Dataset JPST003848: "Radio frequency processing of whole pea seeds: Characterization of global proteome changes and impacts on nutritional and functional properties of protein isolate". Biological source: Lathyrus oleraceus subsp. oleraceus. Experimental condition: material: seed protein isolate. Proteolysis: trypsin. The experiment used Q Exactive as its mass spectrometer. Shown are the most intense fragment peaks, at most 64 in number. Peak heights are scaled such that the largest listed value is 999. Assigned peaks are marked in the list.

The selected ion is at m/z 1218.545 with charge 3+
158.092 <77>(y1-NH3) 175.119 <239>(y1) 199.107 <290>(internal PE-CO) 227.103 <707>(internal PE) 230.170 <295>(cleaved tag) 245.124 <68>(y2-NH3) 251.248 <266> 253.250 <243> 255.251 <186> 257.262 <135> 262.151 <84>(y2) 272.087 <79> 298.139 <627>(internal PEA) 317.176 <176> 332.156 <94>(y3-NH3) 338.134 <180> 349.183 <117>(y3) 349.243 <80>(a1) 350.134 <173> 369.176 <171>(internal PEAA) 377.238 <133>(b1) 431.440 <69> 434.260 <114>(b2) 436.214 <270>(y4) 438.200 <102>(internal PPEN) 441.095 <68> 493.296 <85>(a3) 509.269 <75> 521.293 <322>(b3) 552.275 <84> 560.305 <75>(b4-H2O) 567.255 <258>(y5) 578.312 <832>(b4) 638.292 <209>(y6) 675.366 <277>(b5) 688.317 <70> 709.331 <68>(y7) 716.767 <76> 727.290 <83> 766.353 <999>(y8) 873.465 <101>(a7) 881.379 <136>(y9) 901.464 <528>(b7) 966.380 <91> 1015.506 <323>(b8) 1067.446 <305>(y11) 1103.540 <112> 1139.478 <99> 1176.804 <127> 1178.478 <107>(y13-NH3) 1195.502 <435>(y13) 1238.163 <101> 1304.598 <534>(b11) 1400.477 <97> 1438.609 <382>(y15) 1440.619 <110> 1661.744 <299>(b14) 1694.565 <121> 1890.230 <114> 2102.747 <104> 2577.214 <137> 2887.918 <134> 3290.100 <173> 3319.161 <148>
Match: (+229.16)-FGSGPPENSSDVEEPEAASVGWGAGEDGAAMSSSR - 99%
Modified residues: a TMT 6/10/11-plex tag on the N-terminus
Explained intensity: 73%
Cleavages seen: 21 of 34
Source protein: CAF17 C-terminal domain-containing protein (KIW84_053308, A0A9D4WSW5)
Protein's organism: Pisum sativum
Observed mass: 3652.613 Da